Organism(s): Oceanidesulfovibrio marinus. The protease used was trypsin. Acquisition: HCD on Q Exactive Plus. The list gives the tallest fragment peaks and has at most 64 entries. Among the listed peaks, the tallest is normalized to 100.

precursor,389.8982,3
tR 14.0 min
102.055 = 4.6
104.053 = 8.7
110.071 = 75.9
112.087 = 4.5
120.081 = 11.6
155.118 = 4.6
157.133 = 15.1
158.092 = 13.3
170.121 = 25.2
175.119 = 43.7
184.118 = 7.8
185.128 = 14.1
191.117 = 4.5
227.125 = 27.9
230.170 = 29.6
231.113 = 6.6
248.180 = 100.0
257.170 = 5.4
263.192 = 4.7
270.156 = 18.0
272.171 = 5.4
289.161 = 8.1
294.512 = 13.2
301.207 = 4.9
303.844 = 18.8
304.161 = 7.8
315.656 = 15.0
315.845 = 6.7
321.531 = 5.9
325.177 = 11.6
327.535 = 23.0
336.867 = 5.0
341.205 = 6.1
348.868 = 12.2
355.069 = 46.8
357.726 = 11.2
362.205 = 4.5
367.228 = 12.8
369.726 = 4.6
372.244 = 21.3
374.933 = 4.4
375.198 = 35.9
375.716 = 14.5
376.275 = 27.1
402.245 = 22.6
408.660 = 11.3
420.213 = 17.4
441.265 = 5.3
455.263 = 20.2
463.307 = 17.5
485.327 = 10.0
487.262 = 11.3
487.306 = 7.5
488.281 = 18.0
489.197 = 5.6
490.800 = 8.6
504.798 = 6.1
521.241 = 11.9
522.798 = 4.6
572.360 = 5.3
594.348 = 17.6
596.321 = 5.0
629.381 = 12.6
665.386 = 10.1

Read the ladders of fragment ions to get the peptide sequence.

Precursor record: m/z 389.8982 | charge 3+ | neutral mass 1166.673 Da.

y series read C-terminus first; origin at water plus a proton (19.018):
y1 175.119: +156.101 = R
y2 289.161: +114.042 = N
y3 402.245: +113.084 = L/I
y5 596.321: +194.076 = perhaps G + H (order unknown)
Difference between MH+ and the last y ion: 571.36 = perhaps R + W, after taking off the terminal +229.16 (order unknown)

From a start of one proton (1.007), the b ions read from the N-terminal end:
b1 301.207: +300.200 = A with the terminal +229.16
b2 372.244: +71.037 = A
b3 485.327: +113.083 = L/I
b4 572.360: +87.033 = S
b5 629.381: +57.021 = G

Joining the ladders at b 629.381 and y 402.245: 137.06 = H

The spectrum is assigned to [TMT6plex]-AALSGHLNR, calculated mass 1166.672 Da. Caveat: nothing in these steps tells L from I.

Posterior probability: 99%
Peaks accounted for:
  110.071 immonium H
  175.119 y(1)
  230.170 whole tag
  402.245 y(3)
  372.244 b(2)
  488.281 b(8)-18^2
  270.156 y(4)^2
  158.092 y(1)-17
  629.381 b(5)
  485.327 b(3)
  289.161 y(2)
  572.360 b(4)
  596.321 y(5)
  301.207 b(1)
  112.087 immonium R-17